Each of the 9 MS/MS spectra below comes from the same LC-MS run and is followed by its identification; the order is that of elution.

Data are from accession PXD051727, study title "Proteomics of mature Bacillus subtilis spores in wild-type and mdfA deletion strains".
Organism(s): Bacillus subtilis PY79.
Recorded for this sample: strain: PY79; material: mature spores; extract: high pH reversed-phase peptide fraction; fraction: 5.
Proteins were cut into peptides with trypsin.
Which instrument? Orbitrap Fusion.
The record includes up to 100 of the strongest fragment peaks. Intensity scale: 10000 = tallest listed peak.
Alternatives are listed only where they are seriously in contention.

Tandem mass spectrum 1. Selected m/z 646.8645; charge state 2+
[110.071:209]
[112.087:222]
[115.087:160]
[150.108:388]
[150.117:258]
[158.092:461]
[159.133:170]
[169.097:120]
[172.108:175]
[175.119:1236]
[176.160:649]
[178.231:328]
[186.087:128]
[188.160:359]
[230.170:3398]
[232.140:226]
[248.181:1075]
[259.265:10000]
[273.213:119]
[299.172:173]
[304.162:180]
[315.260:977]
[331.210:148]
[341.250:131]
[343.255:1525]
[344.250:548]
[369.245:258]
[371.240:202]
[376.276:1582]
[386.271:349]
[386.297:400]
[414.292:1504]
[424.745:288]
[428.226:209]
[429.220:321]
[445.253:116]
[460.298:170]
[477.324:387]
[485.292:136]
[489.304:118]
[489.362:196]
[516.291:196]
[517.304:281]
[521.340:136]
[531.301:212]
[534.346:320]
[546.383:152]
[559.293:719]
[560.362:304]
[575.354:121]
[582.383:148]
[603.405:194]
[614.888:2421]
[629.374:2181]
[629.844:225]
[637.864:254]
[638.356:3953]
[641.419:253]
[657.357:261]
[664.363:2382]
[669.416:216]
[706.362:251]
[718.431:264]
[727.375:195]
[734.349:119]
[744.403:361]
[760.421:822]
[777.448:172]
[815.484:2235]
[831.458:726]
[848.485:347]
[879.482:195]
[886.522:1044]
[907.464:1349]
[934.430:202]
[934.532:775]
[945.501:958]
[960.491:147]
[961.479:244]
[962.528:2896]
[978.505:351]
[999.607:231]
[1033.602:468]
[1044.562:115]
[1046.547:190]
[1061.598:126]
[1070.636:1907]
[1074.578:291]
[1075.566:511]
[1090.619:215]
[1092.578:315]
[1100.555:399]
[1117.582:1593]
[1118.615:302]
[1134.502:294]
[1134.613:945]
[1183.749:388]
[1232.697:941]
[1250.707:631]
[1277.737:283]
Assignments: [(175.12, "y_1 +R"), (232.14, "y_2 +G"), (331.21, "y_3 +V"), (445.25, "y_4 +N"), (516.29, "y_5 +A"), (629.37, "y_6 +L"), (744.40, "y_7 +D"), (907.46, "y_8 +Y"), (386.27, "b_1 +(+229.16)-R"), (664.36, "b_3 +YD"), (777.45, "b_4 +L"), (848.49, "b_5 +A"), (424.75, "b_5++"), (962.53, "b_6 +N"), (1061.60, "b_7 +V"), (531.30, "b_7++"), (1118.62, "b_8 +G"), (158.09, "y_1-NH3"), (428.23, "y_4-NH3"), (727.38, "y_7-NH3"), (760.42, "b_4-NH3"), (831.46, "b_5-NH3"), (945.50, "b_6-NH3"), (1044.56, "b_7-NH3"), (521.34, "a_2"), (934.53, "a_6"), (1033.60, "a_7"), (1090.62, "a_8"), (637.86, "p-H2O++"), (638.36, "p-NH3++"), (299.17, "internal LAN"), (112.09, "immonium R-NH3"), (230.17, "cleaved tag")]
Matches:
- (+229.16)-RYDLANVGR [very strong]

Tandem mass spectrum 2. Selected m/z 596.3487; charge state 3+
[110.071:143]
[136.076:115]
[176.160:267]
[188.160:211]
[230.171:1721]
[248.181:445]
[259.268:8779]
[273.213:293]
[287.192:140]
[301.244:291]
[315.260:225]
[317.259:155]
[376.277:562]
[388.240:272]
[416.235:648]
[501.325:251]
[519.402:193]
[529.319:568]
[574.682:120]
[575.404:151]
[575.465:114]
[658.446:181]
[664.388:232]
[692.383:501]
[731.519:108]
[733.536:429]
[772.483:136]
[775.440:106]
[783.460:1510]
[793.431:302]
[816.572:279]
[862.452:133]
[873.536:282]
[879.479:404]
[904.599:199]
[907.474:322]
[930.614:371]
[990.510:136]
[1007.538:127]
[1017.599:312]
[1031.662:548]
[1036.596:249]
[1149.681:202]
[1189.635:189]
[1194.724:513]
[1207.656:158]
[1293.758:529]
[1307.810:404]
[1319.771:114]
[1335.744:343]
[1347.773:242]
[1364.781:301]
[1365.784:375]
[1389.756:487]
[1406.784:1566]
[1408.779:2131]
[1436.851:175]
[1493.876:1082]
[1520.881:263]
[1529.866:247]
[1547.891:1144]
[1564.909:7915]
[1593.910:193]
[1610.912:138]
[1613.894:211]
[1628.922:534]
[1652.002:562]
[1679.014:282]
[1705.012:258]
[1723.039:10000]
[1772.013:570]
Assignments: [(376.28, "y_1 +K(+229.16)"), (733.54, "y_2 +K(+229.16)"), (287.19, "b_1 +(+229.16)-G"), (416.24, "b_2 +E"), (529.32, "b_3 +L"), (692.38, "b_4 +Y"), (793.43, "b_5 +T"), (907.47, "b_6 +N"), (816.57, "y_3-CH4SO"), (930.61, "y_4-CH4SO"), (1031.66, "y_5-CH4SO"), (1194.72, "y_6-CH4SO"), (1307.81, "y_7-CH4SO"), (1436.85, "y_8-CH4SO"), (990.51, "b_7-CH4SO"), (1347.77, "b_8-CH4SO"), (388.24, "a_2"), (501.33, "a_3"), (664.39, "a_4"), (879.48, "a_6"), (136.08, "immonium Y"), (230.17, "cleaved tag")]
Matches:
- (+229.16)-GELYTNM(+15.99)K(+229.16)K(+229.16) [strong]

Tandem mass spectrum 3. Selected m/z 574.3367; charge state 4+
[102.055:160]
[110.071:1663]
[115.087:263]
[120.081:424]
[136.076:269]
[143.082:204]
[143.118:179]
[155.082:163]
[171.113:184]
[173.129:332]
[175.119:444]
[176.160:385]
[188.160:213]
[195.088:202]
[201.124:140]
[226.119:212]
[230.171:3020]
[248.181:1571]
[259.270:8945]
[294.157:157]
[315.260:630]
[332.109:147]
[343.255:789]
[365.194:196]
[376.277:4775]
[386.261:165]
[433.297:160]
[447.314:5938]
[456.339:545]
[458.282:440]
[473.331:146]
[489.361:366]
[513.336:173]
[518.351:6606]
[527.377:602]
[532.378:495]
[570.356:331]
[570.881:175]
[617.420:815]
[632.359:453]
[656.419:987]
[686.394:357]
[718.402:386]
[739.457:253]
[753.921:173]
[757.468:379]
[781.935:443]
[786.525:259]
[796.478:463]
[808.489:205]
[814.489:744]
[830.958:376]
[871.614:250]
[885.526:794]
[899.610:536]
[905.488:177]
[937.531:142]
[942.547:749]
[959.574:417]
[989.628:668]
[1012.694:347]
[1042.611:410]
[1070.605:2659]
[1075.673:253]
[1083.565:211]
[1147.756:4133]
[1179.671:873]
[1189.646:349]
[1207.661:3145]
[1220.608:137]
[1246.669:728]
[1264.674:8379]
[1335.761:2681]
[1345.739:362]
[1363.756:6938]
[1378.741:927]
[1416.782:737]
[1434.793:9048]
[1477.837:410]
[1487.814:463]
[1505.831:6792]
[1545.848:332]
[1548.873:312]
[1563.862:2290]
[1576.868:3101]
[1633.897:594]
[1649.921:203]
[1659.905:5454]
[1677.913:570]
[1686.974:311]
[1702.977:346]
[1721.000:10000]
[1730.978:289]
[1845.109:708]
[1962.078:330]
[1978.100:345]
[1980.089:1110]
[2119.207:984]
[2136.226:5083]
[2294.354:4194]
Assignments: [(376.28, "y_1 +K(+229.16)"), (447.31, "y_2 +A"), (518.35, "y_3 +A"), (617.42, "y_4 +V"), (343.26, "b_1 +(+229.16)-I"), (456.34, "b_2 +I"), (527.38, "b_3 +A"), (656.42, "b_4 +E"), (757.47, "b_5 +T"), (814.49, "b_6 +G"), (885.53, "b_7 +A"), (942.55, "b_8 +G"), (1070.61, "b_9 +Q"), (1207.66, "b_10 +H"), (1363.76, "b_12 +GV"), (1434.79, "b_13 +A"), (1505.83, "b_14 +A"), (1576.87, "b_15 +A"), (1677.91, "b_16 +T"), (1335.76, "y_12-NH3"), (739.46, "b_5-H2O"), (796.48, "b_6-H2O"), (1189.65, "b_10-H2O"), (1246.67, "b_11-H2O"), (1345.74, "b_12-H2O"), (1416.78, "b_13-H2O"), (1487.81, "b_14-H2O"), (1659.91, "b_16-H2O"), (315.26, "a_1"), (1042.61, "a_9"), (1179.67, "a_10"), (1477.84, "a_14"), (1548.87, "a_15"), (1649.92, "a_16"), (115.09, "internal AA-CO"), (143.08, "internal AA"), (143.12, "internal VA-CO"), (171.11, "internal VA"), (173.13, "internal TV-CO"), (195.09, "internal HG"), (201.12, "internal TV"), (294.16, "internal HGV"), (365.19, "internal HGVA"), (102.06, "immonium E"), (110.07, "immonium H"), (230.17, "cleaved tag")]
Matches:
- (+229.16)-IIAETGAGQHGVAAATVAAK(+229.16) [very strong]

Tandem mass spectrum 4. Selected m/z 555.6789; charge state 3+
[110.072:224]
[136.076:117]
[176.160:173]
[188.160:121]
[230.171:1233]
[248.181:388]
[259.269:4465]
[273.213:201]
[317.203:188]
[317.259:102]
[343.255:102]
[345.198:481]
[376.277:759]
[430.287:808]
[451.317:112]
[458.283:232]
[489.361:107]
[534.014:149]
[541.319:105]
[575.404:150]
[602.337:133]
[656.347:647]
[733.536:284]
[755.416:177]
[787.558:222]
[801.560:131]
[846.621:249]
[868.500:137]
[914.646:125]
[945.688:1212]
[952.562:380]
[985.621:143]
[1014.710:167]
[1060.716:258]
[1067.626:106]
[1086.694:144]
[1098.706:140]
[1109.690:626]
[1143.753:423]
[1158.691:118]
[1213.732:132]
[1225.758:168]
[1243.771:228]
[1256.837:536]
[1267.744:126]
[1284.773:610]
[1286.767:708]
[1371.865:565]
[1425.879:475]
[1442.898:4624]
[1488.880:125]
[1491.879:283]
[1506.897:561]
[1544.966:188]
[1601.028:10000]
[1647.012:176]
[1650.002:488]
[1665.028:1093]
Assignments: [(376.28, "y_1 +K(+229.16)"), (733.54, "y_2 +K(+229.16)"), (846.62, "y_3 +I"), (945.69, "y_4 +V"), (1060.72, "y_5 +D"), (345.20, "b_1 +(+229.16)-D"), (458.28, "b_2 +I"), (1143.75, "y_6-CH4SO"), (1256.84, "y_7-CH4SO"), (541.32, "b_3-CH4SO"), (656.35, "b_4-CH4SO"), (755.42, "b_5-CH4SO"), (868.50, "b_6-CH4SO"), (1225.76, "b_7-CH4SO"), (317.20, "a_1"), (430.29, "a_2"), (1665.03, "p"), (230.17, "cleaved tag")]
Matches:
- (+229.16)-DIM(+15.99)DVIK(+229.16)K(+229.16) [strong]

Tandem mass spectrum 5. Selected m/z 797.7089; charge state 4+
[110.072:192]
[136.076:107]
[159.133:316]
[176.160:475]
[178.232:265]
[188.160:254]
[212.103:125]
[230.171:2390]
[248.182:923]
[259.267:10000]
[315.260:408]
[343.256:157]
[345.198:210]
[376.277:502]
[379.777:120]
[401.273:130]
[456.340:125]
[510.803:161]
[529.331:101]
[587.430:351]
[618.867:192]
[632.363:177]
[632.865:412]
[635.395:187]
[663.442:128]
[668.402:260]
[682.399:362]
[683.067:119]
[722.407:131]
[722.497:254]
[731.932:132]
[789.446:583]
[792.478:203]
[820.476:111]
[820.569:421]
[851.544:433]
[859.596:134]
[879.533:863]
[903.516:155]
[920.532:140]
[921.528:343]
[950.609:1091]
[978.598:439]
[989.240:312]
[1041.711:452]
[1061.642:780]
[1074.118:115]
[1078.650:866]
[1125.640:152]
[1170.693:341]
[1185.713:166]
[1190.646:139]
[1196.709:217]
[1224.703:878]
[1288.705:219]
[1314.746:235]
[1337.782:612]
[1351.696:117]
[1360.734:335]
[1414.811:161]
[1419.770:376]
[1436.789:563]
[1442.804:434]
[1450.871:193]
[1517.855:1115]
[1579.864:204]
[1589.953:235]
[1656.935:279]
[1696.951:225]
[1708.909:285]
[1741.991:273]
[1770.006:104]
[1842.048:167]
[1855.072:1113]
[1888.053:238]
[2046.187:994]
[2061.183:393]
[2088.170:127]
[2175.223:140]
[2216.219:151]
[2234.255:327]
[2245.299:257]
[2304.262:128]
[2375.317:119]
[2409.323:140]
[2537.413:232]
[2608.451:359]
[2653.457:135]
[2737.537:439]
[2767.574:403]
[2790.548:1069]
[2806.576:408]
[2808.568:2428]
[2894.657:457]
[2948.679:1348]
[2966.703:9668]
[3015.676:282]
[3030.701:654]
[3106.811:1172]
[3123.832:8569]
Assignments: [(376.28, "y_1 +K(+229.16)"), (820.57, "y_3 +SK(+229.16)"), (1078.65, "y_5 +EE"), (1517.86, "y_9"), (587.43, "b_1 +(+229.16)-K(+229.16)"), (879.53, "b_3 +YE"), (978.60, "b_4 +V"), (1125.64, "b_5 +M(+15.99)"), (1288.71, "b_6 +Y"), (1656.94, "y_10-NH3"), (1770.01, "y_11-NH3"), (2046.19, "y_13-NH3"), (2245.30, "y_15-CH4SO"), (2537.41, "y_17-CH4SO"), (1061.64, "b_5-CH4SO"), (1224.70, "b_6-CH4SO"), (1337.78, "b_7-CH4SO"), (1450.87, "b_8-CH4SO"), (2175.22, "b_14-CH4SO"), (2304.26, "b_15-CH4SO"), (722.50, "a_2"), (851.54, "a_3"), (950.61, "a_4"), (136.08, "immonium Y"), (230.17, "cleaved tag")]
Matches:
- (+229.16)-K(+229.16)YEVM(+15.99)YIIRPNIDEESK(+229.16)K(+229.16) [strong]

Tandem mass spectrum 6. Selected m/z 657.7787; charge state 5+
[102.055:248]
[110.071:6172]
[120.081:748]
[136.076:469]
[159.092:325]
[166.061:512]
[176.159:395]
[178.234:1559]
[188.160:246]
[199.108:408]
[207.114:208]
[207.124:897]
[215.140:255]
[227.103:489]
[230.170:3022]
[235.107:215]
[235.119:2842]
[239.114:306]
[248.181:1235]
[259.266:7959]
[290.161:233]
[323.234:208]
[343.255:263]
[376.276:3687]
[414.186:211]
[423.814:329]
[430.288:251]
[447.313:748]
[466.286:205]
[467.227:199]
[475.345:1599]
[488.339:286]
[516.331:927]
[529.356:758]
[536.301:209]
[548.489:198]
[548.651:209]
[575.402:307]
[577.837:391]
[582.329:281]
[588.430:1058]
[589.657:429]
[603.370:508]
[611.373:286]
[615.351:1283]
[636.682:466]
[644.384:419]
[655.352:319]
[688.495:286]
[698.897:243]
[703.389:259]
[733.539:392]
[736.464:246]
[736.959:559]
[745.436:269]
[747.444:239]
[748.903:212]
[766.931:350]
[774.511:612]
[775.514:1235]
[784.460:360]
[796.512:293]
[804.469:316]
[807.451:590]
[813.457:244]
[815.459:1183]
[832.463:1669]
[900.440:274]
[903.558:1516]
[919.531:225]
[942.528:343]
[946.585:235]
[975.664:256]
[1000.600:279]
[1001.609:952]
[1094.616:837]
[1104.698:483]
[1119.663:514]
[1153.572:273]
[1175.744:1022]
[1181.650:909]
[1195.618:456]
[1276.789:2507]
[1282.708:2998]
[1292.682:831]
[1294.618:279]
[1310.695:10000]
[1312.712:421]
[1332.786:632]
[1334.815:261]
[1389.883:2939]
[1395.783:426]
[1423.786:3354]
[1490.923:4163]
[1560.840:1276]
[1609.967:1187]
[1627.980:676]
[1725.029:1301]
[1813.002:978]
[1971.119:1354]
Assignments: [(376.28, "y_1 +K(+229.16)"), (733.54, "y_2 +K(+229.16)"), (423.81, "y_3++ +I"), (975.66, "y_4 +E"), (488.34, "y_4++"), (1104.70, "y_5 +E"), (1175.74, "y_6 +A"), (1276.79, "y_7 +T"), (1389.88, "y_8 +L"), (1490.92, "y_9 +T"), (1627.98, "y_10 +H"), (1725.03, "y_11 +P"), (343.26, "b_1 +(+229.16)-I"), (466.29, "b_6++"), (1094.62, "b_7 +Y"), (1181.65, "b_8 +S"), (1310.70, "b_9 +E"), (1423.79, "b_10 +L"), (1560.84, "b_11 +H"), (736.96, "y_9-H2O++"), (1609.97, "y_10-H2O"), (611.37, "b_3-NH3"), (815.46, "b_5-NH3"), (582.33, "b_8-H2O++"), (1292.68, "b_9-H2O"), (703.39, "b_10-H2O++"), (1282.71, "a_9"), (1395.78, "a_10"), (207.12, "internal HP-CO"), (215.14, "internal TL"), (235.12, "internal HP"), (239.11, "internal HT"), (467.23, "internal FGVY"), (102.06, "immonium E"), (110.07, "immonium H"), (120.08, "immonium F"), (136.08, "immonium Y"), (230.17, "cleaved tag")]
Matches:
- (+229.16)-IREFGVYSELHPHTLTAEEIK(+229.16)K(+229.16) [very strong]

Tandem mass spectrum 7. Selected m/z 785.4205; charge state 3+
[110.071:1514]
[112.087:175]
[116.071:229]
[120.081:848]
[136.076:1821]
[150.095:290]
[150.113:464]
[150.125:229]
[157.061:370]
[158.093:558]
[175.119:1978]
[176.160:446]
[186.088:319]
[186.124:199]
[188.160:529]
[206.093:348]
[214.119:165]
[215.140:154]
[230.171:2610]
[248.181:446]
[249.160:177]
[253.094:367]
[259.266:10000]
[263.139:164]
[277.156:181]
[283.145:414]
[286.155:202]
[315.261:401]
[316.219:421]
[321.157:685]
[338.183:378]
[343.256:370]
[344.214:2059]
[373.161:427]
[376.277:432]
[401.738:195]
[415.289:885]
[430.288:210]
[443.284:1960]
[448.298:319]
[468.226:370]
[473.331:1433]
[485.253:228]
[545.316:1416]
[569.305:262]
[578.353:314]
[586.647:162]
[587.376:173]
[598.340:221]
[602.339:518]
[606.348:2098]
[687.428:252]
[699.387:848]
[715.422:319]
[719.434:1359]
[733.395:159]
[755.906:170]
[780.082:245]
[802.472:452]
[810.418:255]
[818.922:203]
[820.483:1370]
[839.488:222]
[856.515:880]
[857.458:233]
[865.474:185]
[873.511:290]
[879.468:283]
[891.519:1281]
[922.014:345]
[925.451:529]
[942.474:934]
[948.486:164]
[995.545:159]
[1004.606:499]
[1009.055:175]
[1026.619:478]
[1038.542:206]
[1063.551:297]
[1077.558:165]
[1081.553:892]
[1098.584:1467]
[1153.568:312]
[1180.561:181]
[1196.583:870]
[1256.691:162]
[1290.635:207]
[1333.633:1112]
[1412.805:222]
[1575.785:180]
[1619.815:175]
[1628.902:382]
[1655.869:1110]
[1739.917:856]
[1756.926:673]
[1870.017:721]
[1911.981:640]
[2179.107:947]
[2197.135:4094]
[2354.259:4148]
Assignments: [(175.12, "y_1 +R"), (338.18, "y_2 +Y"), (485.25, "y_3 +F"), (598.34, "y_4 +L"), (699.39, "y_5 +T"), (942.47, "y_7 +NE"), (1098.58, "y_8 +R"), (1911.98, "y_15"), (344.21, "b_1 +(+229.16)-N"), (443.28, "b_2 +V"), (606.35, "b_3 +Y"), (719.43, "b_4 +L"), (820.48, "b_5 +T"), (891.52, "b_6 +A"), (1004.61, "b_7 +L"), (1256.69, "b_9 +HD"), (1412.81, "b_10 +R"), (1655.87, "b_12 +NE"), (1756.93, "b_13 +T"), (1870.02, "b_14 +L"), (1009.06, "b_15++ +F"), (158.09, "y_1-NH3"), (321.16, "y_2-NH3"), (468.23, "y_3-NH3"), (810.42, "y_6-H2O"), (925.45, "y_7-NH3"), (1081.55, "y_8-NH3"), (1196.58, "y_9-NH3"), (1333.63, "y_10-NH3"), (802.47, "b_5-H2O"), (873.51, "b_6-H2O"), (1739.92, "b_13-NH3"), (316.22, "a_1"), (415.29, "a_2"), (578.35, "a_3"), (2354.26, "p"), (215.14, "internal LT"), (249.16, "internal YL-CO"), (253.09, "internal HD"), (263.14, "internal VY"), (277.16, "internal YL"), (110.07, "immonium H"), (112.09, "immonium R-NH3"), (120.08, "immonium F"), (136.08, "immonium Y"), (230.17, "cleaved tag")]
Matches:
- (+229.16)-NVYLTALHDRNETLFYR [very strong]

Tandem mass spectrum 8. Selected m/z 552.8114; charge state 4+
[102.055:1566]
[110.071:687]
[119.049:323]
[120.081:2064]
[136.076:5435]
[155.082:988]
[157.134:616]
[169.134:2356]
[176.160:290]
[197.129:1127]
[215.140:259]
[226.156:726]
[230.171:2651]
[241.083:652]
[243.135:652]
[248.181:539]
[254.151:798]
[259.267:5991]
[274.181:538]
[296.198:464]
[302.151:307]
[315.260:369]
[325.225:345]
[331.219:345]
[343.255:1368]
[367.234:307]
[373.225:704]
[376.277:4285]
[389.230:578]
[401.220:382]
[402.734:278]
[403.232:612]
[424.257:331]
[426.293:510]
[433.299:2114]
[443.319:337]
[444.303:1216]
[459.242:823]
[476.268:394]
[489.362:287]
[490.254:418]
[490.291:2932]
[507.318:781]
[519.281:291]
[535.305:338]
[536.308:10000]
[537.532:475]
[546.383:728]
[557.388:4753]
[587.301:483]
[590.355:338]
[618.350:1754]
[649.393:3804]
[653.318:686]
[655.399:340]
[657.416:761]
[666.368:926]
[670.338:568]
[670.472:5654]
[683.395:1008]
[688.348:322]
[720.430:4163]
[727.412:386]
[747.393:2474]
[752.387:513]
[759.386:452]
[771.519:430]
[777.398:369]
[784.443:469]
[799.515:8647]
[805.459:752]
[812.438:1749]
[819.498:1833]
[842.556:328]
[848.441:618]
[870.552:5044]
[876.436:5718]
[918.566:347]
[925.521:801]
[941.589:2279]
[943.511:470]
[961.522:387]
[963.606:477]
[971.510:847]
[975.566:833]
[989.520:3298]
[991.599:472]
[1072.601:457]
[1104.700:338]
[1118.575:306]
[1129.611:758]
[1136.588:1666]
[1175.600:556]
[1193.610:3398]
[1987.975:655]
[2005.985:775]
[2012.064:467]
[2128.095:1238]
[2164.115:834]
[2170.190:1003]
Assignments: [(376.28, "y_1 +K(+229.16)"), (536.31, "y_2 +C(+57.02)"), (649.39, "y_3 +I"), (720.43, "y_4 +A"), (819.50, "y_5 +V"), (918.57, "y_6 +V"), (343.26, "b_1 +(+229.16)-L"), (490.29, "b_2 +M(+15.99)"), (618.35, "b_3 +Q"), (747.39, "b_4 +E"), (876.44, "b_5 +E"), (989.52, "b_6 +I"), (1136.59, "b_7 +F"), (1193.61, "b_8 +G"), (519.28, "y_2-NH3"), (426.29, "b_2-CH4SO"), (683.40, "b_4-CH4SO"), (812.44, "b_5-CH4SO"), (925.52, "b_6-CH4SO"), (971.51, "b_6-H2O"), (1118.58, "b_7-H2O"), (1129.61, "b_8-CH4SO"), (1175.60, "b_8-H2O"), (315.26, "a_1"), (590.36, "a_3"), (848.44, "a_5"), (961.52, "a_6"), (254.15, "internal GPV"), (296.20, "internal PVV"), (302.15, "internal FGP"), (367.23, "internal PVVA"), (401.22, "internal FGPV"), (102.06, "immonium E"), (120.08, "immonium F"), (230.17, "cleaved tag")]
Matches:
- (+229.16)-LM(+15.99)QEEIFGPVVAIC(+57.02)K(+229.16) [very strong]

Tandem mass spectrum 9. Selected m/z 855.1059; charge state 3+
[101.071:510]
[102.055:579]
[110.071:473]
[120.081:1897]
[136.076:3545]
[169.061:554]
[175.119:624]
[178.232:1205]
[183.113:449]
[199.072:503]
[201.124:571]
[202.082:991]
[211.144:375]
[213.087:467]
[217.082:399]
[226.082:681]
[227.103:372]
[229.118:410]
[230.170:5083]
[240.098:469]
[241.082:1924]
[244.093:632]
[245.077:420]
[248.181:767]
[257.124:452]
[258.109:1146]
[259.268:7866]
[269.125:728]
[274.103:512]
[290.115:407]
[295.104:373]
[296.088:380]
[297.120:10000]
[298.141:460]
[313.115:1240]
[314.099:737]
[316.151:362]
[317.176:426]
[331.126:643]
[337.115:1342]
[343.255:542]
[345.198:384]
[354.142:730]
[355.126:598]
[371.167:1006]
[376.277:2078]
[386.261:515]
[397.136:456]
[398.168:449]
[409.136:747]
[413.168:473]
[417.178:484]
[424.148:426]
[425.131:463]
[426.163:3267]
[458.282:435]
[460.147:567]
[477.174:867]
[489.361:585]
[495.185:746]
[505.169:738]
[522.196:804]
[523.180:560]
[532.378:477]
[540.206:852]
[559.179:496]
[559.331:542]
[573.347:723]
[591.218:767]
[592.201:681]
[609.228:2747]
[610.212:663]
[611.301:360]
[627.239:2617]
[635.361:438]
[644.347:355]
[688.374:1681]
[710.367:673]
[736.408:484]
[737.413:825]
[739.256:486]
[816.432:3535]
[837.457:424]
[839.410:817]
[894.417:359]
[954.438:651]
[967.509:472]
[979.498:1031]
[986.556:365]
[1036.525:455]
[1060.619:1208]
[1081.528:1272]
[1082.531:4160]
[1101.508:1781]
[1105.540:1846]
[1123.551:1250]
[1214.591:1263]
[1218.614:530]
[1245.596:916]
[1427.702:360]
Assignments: [(175.12, "y_1 +R"), (611.30, "y_5"), (710.37, "y_6 +V"), (839.41, "y_7 +E"), (954.44, "y_8 +D"), (1101.51, "y_9 +F"), (1214.59, "y_10 +I"), (345.20, "b_1 +(+229.16)-D"), (458.28, "b_2 +I"), (559.33, "b_3 +T"), (688.37, "b_4 +E"), (816.43, "b_5 +Q"), (979.50, "b_6 +Y"), (1036.53, "b_7 +G"), (1123.55, "b_8 +S"), (1105.54, "b_8-H2O"), (1218.61, "b_9-H2O"), (101.07, "immonium Q"), (102.06, "immonium E"), (120.08, "immonium F"), (136.08, "immonium Y"), (230.17, "cleaved tag")]
Matches:
- (+229.16)-DITEQYGSLLIFDEVMTGFR [very strong]